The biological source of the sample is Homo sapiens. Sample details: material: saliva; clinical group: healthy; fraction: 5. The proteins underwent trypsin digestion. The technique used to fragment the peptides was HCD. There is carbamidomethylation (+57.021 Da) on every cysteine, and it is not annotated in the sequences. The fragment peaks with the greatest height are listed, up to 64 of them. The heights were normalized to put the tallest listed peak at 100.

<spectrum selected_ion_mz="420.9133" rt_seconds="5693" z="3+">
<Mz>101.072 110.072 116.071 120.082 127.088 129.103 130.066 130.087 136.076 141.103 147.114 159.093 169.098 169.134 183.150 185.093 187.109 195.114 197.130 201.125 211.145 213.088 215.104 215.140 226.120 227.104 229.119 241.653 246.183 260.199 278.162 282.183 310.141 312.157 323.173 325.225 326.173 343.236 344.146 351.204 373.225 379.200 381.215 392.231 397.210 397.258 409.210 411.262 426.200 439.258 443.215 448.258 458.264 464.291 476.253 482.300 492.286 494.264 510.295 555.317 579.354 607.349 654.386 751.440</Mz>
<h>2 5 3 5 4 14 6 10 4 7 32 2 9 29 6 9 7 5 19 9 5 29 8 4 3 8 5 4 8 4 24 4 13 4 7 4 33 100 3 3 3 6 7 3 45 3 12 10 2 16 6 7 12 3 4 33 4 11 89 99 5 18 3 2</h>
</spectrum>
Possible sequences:
* APLDIPVPDPVK (0.99)
Mods: none
Calculated monoisotopic mass: 1259.7125 Da
Precursor mass error: +4.4 ppm
Share of listed intensity explained: 83%
Bonds covered: 10 of 11
Protein match: Proteasome activator complex subunit 1 (PSME1, Q06323)
Protein positions: 59-70
Protein's organism: Homo sapiens
Neutral mass: 1259.718 Da
Residues the ladder does not order: A1-P2
Peaks accounted for:
129.103	y1-H2O
130.087	y1-NH3
141.103	a2
147.114	y1
169.098	b2
169.134	internal-PV-CO
183.150	internal-PL-CO
185.093	internal-PD-CO
197.130	internal-PV
201.125	internal-LD-CO
211.145	internal-PL
213.088	internal-PD
229.119	internal-LD
246.183	y2
278.162	y5^2+
282.183	b3
310.141	internal-PDP
312.157	internal-VPD
325.225	y3-H2O
326.173	internal-PLD
343.236	y3
379.200	b4-H2O
397.210	b4
409.210	internal-PVPD
439.258	internal-PLDI
458.264	y4
482.300	a5
492.286	b5-H2O
510.295	b5
555.317	y5
579.354	a6
607.349	b6
654.386	y6
751.440	y7